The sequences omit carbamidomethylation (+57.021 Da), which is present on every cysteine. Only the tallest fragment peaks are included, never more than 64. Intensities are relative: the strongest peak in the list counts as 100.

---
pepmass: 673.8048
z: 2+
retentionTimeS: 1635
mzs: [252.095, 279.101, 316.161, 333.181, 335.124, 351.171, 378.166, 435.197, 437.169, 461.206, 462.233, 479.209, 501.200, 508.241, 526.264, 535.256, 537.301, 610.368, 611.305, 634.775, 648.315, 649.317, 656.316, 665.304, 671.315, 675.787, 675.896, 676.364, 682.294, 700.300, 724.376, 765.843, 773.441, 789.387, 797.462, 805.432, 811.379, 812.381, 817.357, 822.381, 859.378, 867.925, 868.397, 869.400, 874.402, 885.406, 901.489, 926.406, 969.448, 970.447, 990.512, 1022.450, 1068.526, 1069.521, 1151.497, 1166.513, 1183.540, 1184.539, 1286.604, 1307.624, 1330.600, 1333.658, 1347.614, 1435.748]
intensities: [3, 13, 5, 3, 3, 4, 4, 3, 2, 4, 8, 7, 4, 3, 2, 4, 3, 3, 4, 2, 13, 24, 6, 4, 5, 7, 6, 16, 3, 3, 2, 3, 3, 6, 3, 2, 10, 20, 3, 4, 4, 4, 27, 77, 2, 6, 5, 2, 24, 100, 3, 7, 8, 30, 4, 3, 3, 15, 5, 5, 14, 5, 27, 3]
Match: YDVTGYWQ[Deamidated]SAR, 98%
Modified residues: deamidation on Q8 | Molecular formula: C61H83N15O20 | Calculated monoisotopic mass: 1345.5939 Da | Explained intensity: 22% | Bond coverage: 7 of 10 | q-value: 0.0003
Identified fragments:
- b2, 279.10
- y3-NH3, 316.16
- b3, 378.17
- b4-H2O, 461.21
- y4, 462.23
- b4, 479.21
- y5, 648.32
- parent-NH3²⁺, 665.30
- y6, 811.38
- y7, 868.40
- y8, 969.45
- y9, 1068.53
- y10-NH3, 1166.51
- y10, 1183.54

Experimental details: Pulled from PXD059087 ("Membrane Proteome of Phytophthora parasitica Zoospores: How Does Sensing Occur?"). Sample source (organism): Phytophthora nicotianae. Experimental condition: material: zoospore flagella membrane fraction; time: zoospore stage; medium: V8 liquid medium, then 2% water agar for 7 days, zoospores released in water; extract: membrane-enriched (Mem-PER), SDS-PAGE gel band in-gel tryptic digest. Peptides were generated by digestion with trypsin. The peptides were measured on timsTOF Pro.